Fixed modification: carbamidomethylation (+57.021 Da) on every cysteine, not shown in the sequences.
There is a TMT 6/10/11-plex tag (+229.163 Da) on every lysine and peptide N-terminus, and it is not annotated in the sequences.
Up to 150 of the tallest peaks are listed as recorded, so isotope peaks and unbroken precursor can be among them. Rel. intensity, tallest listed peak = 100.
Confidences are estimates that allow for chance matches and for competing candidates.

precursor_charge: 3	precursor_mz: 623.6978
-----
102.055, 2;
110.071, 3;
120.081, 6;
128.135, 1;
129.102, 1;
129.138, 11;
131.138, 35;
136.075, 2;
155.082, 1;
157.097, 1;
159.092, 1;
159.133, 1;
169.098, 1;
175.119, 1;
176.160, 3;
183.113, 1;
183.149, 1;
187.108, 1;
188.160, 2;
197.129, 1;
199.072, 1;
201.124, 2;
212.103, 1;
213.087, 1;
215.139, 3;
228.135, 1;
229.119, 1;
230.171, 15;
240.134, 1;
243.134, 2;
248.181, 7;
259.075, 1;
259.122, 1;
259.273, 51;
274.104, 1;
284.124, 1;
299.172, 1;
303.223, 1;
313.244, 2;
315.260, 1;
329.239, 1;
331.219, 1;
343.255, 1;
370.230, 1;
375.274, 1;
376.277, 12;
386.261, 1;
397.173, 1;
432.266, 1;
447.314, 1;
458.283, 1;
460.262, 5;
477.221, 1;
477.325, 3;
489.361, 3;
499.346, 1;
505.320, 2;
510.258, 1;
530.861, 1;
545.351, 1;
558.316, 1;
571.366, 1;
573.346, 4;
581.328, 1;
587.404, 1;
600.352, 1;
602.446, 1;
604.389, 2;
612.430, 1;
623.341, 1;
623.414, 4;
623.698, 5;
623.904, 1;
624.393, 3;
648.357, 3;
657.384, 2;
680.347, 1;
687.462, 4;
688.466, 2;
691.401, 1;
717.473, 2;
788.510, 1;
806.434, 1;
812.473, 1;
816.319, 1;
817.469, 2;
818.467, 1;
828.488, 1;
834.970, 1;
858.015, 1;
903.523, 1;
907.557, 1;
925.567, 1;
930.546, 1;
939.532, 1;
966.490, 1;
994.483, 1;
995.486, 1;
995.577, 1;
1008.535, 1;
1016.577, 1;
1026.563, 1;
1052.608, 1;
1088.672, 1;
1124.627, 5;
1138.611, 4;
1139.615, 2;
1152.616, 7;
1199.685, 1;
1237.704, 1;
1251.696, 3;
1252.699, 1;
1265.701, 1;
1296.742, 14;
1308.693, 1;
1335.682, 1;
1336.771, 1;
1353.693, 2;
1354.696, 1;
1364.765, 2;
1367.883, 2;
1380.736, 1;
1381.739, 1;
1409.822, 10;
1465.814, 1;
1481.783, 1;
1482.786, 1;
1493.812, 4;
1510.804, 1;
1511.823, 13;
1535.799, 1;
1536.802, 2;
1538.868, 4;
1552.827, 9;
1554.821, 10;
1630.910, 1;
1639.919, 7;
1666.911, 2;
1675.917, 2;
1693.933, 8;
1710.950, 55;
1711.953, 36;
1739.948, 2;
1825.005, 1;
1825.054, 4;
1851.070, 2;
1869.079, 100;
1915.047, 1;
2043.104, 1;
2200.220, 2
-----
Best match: TELPFLAEIVEK with a sodium ion in place of a proton (+21.982 Da) (unlocalised) [very likely]
Taxon: Bacillus subtilis; Measured neutral mass: 1868.072 Da
Labelled peaks: 102.055: imm. E, 120.081: imm. F, 128.135: reporter, 129.138: reporter, 131.138: reporter, 230.171: whole tag, 303.223: a1, 331.219: b1, 376.277: y1, 432.266: a2, 460.262: b2, 505.320: y2, 545.351: a3, 573.346: b3, 600.352: y8++, 604.389: y3, 623.698: precursor+++, 717.473: y4, 817.469: b5, 818.467: b5 13C, 930.546: b6, 939.532: y6, 1124.627: a8, 1152.616: b8, 1199.685: y8, 1237.704: a9, 1265.701: b9, 1296.742: y9, 1336.771: a10, 1364.765: b10, 1409.822: y10, 1465.814: a11, 1493.812: b11, 1538.868: y11, 1869.079: precursor

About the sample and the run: Sampled organism(s): Bacillus subtilis PY79. Recorded for this sample: strain: PY79; material: mature spores; extract: high pH reversed-phase peptide fraction; fraction: 4. Enzyme used for proteolysis: trypsin. Spectra from Orbitrap Fusion.